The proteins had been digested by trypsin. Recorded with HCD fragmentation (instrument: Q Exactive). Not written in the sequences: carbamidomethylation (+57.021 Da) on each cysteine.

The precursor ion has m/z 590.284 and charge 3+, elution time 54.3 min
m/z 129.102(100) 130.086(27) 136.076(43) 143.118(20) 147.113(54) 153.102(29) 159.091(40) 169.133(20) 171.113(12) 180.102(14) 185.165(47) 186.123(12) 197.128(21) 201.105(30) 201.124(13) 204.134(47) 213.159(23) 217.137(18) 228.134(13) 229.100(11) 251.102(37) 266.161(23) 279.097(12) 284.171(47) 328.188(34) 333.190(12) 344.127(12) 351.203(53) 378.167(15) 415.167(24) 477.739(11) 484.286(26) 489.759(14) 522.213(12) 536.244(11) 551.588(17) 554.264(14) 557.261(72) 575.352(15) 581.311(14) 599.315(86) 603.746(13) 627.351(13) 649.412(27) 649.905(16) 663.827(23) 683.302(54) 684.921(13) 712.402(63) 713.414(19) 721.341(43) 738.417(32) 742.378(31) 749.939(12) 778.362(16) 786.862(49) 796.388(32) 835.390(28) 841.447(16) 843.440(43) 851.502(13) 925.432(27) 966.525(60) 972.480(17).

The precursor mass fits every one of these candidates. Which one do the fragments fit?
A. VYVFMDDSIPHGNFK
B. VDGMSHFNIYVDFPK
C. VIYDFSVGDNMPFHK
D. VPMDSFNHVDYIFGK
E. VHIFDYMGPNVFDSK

Best fit: D

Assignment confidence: 99%
Explained peaks:
147.113: y1
204.134: y2
351.203: y3
627.351: y5
742.378: y6
841.447: y7
489.759: y8^2
663.827: y11^2
721.341: y12^2
786.862: y13^2
835.390: y14^2
557.261: y14^3
197.128: b2
129.102: y1-H2O
130.086: y1-NH3
186.123: y2-H2O
333.190: y3-H2O
169.133: a2
344.127: int. PMD
378.167: int. VDY
136.076: Y immonium